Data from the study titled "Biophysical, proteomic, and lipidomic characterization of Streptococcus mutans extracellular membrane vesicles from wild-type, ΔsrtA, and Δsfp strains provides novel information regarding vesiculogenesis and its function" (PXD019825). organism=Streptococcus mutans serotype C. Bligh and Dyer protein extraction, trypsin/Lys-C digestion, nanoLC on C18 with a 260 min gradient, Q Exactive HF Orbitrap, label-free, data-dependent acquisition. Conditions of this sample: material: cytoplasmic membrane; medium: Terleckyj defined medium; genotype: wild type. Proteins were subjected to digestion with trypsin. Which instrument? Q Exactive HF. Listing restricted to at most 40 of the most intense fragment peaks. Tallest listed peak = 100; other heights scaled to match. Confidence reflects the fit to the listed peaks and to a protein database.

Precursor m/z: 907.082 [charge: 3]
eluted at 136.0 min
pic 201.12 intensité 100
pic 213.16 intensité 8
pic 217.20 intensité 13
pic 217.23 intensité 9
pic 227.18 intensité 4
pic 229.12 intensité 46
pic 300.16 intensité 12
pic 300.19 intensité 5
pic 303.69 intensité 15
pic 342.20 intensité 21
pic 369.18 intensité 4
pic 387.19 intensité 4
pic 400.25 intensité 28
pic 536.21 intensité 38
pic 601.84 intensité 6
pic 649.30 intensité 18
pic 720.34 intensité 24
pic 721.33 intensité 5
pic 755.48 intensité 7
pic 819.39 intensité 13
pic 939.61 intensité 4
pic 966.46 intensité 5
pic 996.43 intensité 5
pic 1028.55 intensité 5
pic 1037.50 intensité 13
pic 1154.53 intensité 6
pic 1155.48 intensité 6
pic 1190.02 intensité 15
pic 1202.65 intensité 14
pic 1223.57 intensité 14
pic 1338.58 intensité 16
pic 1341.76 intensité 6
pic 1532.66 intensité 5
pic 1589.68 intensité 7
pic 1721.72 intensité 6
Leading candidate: DIIADSIEAAMGGHN(deam)ADAFVAIGGC(cam)DK
Match confidence: near certain
Modified residues: deamidation on N15 and carbamidomethylation on C25
Elemental formula: C114H179N31O42S2
Monoisotopic mass: 2718.2265 Da
Explained intensity: 67%
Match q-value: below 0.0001
From protein: Dihydroxy-acid dehydratase (ilvD, Q8DRT7)
Measured neutral mass: 2718.224 Da
Stretches of unproven order: D1-I2, A4-I7, E8-M11, G13-H14, A16-D17, G23-K27
Annotation: {"201.12": "a2", "227.18": "internal II", "229.12": "b2", "300.16": "internal IAD", "342.20": "b3", "536.21": "y5", "649.30": "y6", "720.34": "y7", "819.39": "y8", "966.46": "y9", "996.43": "y20²⁺", "1037.50": "y10", "1223.57": "y12", "1338.58": "y13", "1532.66": "y15", "1589.68": "y16"}